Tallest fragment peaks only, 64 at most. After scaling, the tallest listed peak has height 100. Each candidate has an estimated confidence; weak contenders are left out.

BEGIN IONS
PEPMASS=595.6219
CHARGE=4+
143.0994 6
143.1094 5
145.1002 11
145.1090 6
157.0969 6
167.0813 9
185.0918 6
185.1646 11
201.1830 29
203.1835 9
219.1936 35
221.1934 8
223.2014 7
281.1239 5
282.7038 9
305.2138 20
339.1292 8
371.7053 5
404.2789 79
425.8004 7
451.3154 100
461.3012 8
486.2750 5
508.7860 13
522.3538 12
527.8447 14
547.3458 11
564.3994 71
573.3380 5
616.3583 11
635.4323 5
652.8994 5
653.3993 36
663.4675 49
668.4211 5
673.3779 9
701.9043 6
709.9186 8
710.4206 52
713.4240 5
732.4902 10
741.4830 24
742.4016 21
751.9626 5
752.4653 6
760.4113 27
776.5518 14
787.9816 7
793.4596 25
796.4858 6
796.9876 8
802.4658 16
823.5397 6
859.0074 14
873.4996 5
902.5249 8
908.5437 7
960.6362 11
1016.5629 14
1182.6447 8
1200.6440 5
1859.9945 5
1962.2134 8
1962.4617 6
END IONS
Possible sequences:
1) [iTRAQ8plex]-VPDGSIK[iTRAQ8plex]NPSIVIK[iTRAQ8plex] (0.99)
Calculated monoisotopic mass: 2378.4665 Da
Error: -3.4 ppm
Share of listed intensity explained: 64%
Backbone bonds with an ion: 11 of 13
Order not shown by the fragments: P2-D3, P9-S10
Assignments: internal PS-CO at 157.0969, internal PS-H2O at 167.0813, internal PS at 185.0918, y_2 2+ at 282.7038, whole tag at 305.2138, b_1 at 404.2789, y_1 at 451.3154, internal K[iTRAQ8plex]N at 547.3458, y_2 at 564.3994, b_3 at 616.3583, b_7 2+ at 653.3993, y_3 at 663.4675, b_4 at 673.3779, b_8-NH3 2+ at 701.9043, b_8 2+ at 710.4206, b_5-H2O at 742.4016, b_5 at 760.4113, y_4 at 776.5518, b_10-H2O 2+ at 793.4596, b_10 2+ at 802.4658, b_11 2+ at 859.0074, b_6 at 873.4996, internal PDGSIK[iTRAQ8plex] at 902.5249, b_12 2+ at 908.5437, y_6 at 960.6362

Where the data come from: Sample: Phaeodactylum tricornutum. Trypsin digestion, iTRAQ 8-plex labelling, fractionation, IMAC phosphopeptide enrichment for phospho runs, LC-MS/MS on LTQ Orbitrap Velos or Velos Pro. Experimental condition: material: cells; fraction: fraction 3. Instrument = LTQ Orbitrap Velos.